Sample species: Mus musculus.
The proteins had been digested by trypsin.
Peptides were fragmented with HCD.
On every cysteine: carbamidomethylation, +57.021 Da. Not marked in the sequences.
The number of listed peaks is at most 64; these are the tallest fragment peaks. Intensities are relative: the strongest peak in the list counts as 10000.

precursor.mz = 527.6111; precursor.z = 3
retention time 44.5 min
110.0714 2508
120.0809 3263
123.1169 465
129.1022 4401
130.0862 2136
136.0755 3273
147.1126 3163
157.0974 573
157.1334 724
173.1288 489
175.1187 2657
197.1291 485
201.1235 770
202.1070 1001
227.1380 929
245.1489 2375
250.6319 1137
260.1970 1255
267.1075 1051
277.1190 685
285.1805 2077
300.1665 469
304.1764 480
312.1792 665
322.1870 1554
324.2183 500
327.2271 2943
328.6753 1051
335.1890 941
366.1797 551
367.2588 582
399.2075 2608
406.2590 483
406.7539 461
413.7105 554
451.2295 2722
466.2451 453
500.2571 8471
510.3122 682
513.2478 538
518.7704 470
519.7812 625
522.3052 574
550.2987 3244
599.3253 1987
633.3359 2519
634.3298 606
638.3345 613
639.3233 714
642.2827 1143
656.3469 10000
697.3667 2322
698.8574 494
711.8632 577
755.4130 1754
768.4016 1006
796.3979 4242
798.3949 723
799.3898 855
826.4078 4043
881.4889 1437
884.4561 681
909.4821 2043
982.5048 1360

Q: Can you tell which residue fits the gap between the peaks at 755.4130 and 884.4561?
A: Spacing 129.0431 -> glutamate (E), residue mass 129.0426.

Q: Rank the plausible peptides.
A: AIHEVFEVGVTSHR, 0.99

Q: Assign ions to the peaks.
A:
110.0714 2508 imm(H)
120.0809 3263 imm(F)
123.1169 465 ?
129.1022 4401 int(VG-CO)
130.0862 2136 ?
136.0755 3273 ?
147.1126 3163 ?
157.0974 573 int(VG)
157.1334 724 a2
173.1288 489 int(VT-CO)
175.1187 2657 y1
197.1291 485 ?
201.1235 770 int(VT)
202.1070 1001 ?
227.1380 929 ?
245.1489 2375 ?
250.6319 1137 y4²⁺
260.1970 1255 ?
267.1075 1051 int(HE)
277.1190 685 int(FE)
285.1805 2077 ?
300.1665 469 y5²⁺
304.1764 480 b3-H2O
312.1792 665 y2
322.1870 1554 b3
324.2183 500 ?
327.2271 2943 ?
328.6753 1051 y6²⁺
335.1890 941 ?
366.1797 551 int(HEV)
367.2588 582 ?
399.2075 2608 y3
406.2590 483 ?
406.7539 461 ?
413.7105 554 b7²⁺
451.2295 2722 b4
466.2451 453 ?
500.2571 8471 y4
510.3122 682 ?
513.2478 538 int(HEVF)
518.7704 470 ?
519.7812 625 ?
522.3052 574 a5
550.2987 3244 b5
599.3253 1987 y5
633.3359 2519 ?
634.3298 606 ?
638.3345 613 y6-H2O
639.3233 714 y6-NH3
642.2827 1143 ?
656.3469 10000 y6
697.3667 2322 b6
698.8574 494 y12²⁺
711.8632 577 ?
755.4130 1754 y7
768.4016 1006 ?
796.3979 4242 ?
798.3949 723 ?
799.3898 855 ?
826.4078 4043 b7
881.4889 1437 ?
884.4561 681 y8
909.4821 2043 ?
982.5048 1360 b9

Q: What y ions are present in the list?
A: y1, y2, y3, y4, y5, y6, y7, y8 and y12.

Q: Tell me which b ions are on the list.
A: b3, b4, b5, b6, b7 and b9.

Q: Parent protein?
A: Ras-related GTP-binding protein C (Rragc, Q99K70), residues 361 to 374.